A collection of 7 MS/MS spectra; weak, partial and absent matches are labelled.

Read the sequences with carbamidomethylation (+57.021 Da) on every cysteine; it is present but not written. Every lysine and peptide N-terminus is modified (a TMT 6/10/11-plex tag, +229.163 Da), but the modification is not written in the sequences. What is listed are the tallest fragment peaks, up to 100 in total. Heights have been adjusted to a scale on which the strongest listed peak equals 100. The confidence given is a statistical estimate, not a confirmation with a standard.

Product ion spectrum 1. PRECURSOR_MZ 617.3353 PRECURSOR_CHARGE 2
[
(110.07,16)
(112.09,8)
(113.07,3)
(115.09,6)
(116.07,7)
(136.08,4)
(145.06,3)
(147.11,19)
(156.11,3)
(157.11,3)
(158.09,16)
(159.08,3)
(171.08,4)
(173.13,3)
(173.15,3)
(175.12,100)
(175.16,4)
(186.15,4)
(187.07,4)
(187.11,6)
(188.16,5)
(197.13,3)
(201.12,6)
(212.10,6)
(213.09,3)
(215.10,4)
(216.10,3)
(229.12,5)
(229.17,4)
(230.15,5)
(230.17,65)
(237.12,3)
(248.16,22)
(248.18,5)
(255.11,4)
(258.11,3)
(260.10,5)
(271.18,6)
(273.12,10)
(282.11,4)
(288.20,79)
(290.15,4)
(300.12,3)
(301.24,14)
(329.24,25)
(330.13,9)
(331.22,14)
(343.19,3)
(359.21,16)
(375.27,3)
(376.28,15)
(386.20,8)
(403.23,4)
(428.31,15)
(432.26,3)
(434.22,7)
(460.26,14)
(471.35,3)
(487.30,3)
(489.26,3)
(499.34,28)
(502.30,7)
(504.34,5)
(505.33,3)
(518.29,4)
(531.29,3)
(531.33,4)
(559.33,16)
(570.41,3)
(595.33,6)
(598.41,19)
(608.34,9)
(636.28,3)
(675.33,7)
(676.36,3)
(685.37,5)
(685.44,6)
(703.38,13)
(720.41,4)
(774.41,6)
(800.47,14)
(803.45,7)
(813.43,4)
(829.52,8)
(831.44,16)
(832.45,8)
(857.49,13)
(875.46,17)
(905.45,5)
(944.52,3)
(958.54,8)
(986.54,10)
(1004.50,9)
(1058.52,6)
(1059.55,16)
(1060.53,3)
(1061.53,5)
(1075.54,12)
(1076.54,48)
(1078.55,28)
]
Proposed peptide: ETVGSQLDR
P(correct): 99%
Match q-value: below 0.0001
Residues whose order the peaks leave open: G4-S5
Peak labels: 112.09 = Imm-R-NH3 | 157.11 = y1-H2O | 158.09 = y1-NH3 | 175.12 = y1 | 230.17 = cleaved tag | 273.12 = y2-NH3 | 290.15 = y2 | 331.22 = a1 | 359.21 = b1 | 386.20 = y3-NH3 | 403.23 = y3 | 432.26 = a2 | 460.26 = b2 | 531.29 = y4 | 531.33 = a3 | 559.33 = b3 | 608.34 = precursor-H2O++ | 675.33 = y6 | 685.37 = b5-H2O | 703.38 = b5 | 774.41 = y7 | 803.45 = a6 | 813.43 = b6-H2O | 831.44 = b6 | 875.46 = y8 | 944.52 = b7 | 1059.55 = b8

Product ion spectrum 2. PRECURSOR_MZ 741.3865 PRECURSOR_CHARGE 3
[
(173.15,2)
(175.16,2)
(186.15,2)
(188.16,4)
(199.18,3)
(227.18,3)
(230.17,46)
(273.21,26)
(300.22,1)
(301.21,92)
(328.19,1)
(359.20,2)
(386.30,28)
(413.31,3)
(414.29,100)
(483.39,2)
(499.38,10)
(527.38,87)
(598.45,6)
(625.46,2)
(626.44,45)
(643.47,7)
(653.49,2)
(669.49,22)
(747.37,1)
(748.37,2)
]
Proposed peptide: no reliable match

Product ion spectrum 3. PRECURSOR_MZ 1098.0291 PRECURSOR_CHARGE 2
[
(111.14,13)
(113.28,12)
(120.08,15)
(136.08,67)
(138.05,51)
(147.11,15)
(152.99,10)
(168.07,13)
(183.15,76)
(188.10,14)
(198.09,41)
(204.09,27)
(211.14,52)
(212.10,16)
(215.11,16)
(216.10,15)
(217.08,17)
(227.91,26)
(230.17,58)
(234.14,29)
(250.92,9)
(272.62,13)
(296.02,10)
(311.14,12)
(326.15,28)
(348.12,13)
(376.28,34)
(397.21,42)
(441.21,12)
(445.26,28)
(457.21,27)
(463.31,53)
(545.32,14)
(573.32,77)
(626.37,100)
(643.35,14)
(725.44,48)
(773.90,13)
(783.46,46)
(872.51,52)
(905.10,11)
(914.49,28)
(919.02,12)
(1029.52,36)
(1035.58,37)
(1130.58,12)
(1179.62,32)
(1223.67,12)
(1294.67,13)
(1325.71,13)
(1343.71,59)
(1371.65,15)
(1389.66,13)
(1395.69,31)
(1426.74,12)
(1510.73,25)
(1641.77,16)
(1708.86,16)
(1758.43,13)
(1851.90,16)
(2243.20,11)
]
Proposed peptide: not identified

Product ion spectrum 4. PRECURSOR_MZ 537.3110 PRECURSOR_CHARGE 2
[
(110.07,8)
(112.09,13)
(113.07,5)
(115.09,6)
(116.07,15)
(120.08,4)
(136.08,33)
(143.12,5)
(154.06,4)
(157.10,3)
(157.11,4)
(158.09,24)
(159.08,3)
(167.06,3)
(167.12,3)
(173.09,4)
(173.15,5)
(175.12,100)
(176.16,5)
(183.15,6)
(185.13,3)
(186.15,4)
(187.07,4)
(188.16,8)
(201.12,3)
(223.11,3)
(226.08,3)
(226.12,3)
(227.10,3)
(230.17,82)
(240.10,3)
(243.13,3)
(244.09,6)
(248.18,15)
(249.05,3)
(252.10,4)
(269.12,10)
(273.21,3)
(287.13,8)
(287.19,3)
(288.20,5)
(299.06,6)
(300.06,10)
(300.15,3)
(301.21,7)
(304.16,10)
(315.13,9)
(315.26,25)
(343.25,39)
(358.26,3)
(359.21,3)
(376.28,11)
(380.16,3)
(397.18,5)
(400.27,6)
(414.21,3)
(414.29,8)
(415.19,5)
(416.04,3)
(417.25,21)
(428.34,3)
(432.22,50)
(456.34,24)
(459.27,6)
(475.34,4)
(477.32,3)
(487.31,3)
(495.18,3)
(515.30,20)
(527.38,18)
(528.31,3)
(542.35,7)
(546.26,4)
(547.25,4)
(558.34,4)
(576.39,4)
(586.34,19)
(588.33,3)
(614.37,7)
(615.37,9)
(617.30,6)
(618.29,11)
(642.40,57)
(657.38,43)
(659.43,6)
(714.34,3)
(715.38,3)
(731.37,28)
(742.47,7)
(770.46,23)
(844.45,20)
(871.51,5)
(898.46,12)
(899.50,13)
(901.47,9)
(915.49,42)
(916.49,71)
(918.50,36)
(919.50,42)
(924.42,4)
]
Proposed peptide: LLADQER
P(correct): 90%
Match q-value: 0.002
Residues whose order the peaks leave open: none
Peak labels: 112.09 = Imm-R-NH3 | 157.11 = y1-H2O | 158.09 = y1-NH3 | 175.12 = y1 | 230.17 = cleaved tag | 287.13 = y2-NH3 | 300.15 = LAD internal | 304.16 = y2 | 315.13 = ADQ internal | 315.26 = a1 | 343.25 = b1 | 414.21 = y3-H2O | 415.19 = y3-NH3 | 428.34 = a2 | 432.22 = y3 | 456.34 = b2 | 527.38 = b3 | 528.31 = precursor-H2O++ | 547.25 = y4 | 618.29 = y5 | 642.40 = b4 | 714.34 = y6-NH3 | 731.37 = y6 | 742.47 = a5 | 770.46 = b5 | 871.51 = a6 | 899.50 = b6

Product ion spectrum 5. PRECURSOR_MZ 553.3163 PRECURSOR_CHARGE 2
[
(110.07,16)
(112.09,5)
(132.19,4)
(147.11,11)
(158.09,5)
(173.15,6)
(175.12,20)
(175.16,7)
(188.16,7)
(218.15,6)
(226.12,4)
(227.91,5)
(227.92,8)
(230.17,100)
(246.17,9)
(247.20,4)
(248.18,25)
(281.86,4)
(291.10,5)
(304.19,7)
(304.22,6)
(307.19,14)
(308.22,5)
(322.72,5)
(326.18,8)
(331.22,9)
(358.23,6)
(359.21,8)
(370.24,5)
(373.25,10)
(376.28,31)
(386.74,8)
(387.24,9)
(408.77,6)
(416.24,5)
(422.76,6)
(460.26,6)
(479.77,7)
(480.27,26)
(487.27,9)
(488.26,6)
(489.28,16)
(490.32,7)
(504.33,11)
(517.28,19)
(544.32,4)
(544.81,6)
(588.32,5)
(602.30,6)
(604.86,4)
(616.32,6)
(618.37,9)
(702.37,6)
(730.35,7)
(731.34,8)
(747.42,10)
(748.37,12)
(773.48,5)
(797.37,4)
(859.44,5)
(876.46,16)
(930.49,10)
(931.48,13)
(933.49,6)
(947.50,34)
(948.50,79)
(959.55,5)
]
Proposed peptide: no confident match

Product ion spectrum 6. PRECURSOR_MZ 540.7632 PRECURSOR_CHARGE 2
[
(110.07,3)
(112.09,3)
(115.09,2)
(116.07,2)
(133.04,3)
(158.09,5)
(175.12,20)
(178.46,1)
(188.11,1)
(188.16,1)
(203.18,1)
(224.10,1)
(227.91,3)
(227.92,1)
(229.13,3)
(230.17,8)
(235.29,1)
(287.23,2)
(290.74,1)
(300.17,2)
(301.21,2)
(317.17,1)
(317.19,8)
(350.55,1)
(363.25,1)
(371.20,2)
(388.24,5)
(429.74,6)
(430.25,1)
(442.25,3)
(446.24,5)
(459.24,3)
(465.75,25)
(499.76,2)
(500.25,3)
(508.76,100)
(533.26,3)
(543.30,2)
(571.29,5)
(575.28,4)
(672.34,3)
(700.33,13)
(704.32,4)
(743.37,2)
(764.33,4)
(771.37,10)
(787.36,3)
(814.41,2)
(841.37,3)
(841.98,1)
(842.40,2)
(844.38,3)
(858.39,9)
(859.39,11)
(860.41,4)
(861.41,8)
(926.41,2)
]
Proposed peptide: M[Oxidation]EEEAAR
P(correct): 90%
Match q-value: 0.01
Residues whose order the peaks leave open: none
Peak labels: 112.09 = Imm-R-NH3 | 158.09 = y1-NH3 | 175.12 = y1 | 229.13 = y2-NH3 | 230.17 = cleaved tag | 300.17 = y3-NH3 | 317.19 = y3 | 442.25 = b2-CH4SO | 446.24 = y4 | 508.76 = precursor-CH4SO++ | 571.29 = b3-CH4SO | 575.28 = y5 | 700.33 = b4-CH4SO | 704.32 = y6 | 764.33 = b4 | 771.37 = b5-CH4SO | 842.40 = b6-CH4SO

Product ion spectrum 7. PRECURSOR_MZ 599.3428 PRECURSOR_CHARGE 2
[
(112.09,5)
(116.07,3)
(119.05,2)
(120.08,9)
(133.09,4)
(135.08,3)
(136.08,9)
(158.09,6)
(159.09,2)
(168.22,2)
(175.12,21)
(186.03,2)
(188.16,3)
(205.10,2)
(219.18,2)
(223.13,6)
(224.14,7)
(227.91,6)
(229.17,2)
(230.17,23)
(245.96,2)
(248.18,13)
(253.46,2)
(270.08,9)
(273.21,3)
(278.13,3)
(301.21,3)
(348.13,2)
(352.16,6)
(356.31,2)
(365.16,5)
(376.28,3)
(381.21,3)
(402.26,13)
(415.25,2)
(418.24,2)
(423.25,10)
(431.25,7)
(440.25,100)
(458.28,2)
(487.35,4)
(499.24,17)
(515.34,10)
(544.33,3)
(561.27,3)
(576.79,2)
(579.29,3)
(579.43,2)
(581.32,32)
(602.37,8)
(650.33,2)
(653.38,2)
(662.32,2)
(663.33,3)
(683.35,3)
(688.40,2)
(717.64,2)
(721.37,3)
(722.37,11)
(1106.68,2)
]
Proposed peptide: not identified

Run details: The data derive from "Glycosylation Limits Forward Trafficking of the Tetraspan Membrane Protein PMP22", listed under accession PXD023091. Source organism: Homo sapiens. HEK293 cells transfected with myc-PMP22 variants; anti-myc co-IP from CHAPS lysates, chloroform/methanol precipitation, trypsin digestion, TMT 6-plex labelling; MudPIT LC-MS/MS on Q Exactive HF or Exploris 480, DDA HCD. The sample: strain: HEK293; material: cell lysate; treatment: anti-myc co-immunoprecipitation (PMP22 bait); extract: anti-myc immunoprecipitate; method: TMT 6-plex, MudPIT LC-MS/MS. Cleaved with trypsin. Peptide fragmentation: HCD.